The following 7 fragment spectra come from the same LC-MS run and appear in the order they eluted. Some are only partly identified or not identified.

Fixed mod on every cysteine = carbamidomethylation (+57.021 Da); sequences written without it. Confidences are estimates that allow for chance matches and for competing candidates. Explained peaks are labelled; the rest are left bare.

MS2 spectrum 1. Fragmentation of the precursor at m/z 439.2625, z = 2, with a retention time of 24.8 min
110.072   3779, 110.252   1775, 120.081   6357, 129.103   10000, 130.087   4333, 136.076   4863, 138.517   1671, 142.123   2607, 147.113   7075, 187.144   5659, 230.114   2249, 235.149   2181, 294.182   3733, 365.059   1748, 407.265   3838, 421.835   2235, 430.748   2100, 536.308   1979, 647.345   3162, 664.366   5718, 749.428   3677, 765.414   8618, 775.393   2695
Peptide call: no reliable match

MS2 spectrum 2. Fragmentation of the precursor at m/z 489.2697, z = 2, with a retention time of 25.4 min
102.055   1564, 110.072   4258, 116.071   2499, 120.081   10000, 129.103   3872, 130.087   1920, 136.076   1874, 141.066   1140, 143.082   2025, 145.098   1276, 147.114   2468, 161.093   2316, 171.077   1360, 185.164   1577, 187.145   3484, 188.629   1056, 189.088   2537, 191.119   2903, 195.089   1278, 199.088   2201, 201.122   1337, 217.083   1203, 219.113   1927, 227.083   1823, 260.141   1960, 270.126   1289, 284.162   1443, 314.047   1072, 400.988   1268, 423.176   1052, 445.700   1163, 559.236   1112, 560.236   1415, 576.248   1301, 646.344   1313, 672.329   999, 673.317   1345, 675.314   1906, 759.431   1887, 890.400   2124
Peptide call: unassigned

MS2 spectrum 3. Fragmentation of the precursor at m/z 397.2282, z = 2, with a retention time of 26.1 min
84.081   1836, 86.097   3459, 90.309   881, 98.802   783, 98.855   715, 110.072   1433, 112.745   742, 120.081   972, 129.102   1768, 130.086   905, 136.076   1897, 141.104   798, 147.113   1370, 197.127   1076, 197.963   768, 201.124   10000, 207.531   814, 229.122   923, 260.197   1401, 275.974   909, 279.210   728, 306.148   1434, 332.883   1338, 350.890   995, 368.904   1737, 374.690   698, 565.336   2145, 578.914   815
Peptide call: no confident match

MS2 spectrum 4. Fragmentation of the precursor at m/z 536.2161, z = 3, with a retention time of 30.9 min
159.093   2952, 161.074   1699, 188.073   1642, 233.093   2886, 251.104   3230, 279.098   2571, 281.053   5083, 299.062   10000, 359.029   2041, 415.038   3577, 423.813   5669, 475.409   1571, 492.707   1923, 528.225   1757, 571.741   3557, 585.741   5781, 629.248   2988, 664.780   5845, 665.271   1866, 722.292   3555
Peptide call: unidentified

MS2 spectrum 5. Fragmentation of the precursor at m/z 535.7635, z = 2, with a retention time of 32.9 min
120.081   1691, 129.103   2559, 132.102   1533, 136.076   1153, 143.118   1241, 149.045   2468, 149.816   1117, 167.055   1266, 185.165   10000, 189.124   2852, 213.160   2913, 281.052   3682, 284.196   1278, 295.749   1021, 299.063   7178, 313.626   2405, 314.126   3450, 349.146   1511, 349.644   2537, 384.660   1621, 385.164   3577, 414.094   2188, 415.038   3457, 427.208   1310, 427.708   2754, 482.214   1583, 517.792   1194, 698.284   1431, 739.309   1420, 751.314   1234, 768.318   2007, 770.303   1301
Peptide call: none found

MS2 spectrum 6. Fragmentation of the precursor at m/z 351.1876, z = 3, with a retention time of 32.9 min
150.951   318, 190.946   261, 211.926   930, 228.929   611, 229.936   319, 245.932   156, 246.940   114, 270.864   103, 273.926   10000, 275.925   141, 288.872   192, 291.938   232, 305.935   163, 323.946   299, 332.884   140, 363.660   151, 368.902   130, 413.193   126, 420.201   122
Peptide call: unidentified

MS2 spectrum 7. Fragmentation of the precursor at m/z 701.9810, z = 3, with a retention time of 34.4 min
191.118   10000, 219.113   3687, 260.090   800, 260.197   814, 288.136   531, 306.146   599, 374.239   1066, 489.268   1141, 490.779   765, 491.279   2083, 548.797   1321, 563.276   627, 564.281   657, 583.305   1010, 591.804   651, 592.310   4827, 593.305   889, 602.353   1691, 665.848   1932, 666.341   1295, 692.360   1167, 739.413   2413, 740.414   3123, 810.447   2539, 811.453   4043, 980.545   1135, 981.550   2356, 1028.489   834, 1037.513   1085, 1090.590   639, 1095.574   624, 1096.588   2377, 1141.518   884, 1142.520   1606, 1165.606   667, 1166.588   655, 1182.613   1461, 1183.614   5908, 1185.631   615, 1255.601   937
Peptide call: not identified

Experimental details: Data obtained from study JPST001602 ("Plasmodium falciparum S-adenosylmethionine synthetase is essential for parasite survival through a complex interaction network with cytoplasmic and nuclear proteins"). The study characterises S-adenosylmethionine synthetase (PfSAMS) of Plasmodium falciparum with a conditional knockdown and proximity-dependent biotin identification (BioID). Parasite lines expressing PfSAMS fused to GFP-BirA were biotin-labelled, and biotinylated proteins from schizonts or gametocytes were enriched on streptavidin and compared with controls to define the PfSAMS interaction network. Sample conditions: organism: Plasmodium falciparum; strain: NF54; extract: streptavidin pull-down of biotinylated proteins; method: nanoLC-MS/MS Orbitrap Exploris 480 DDA positive mode. The protease here was trypsin. Frag. method: HCD.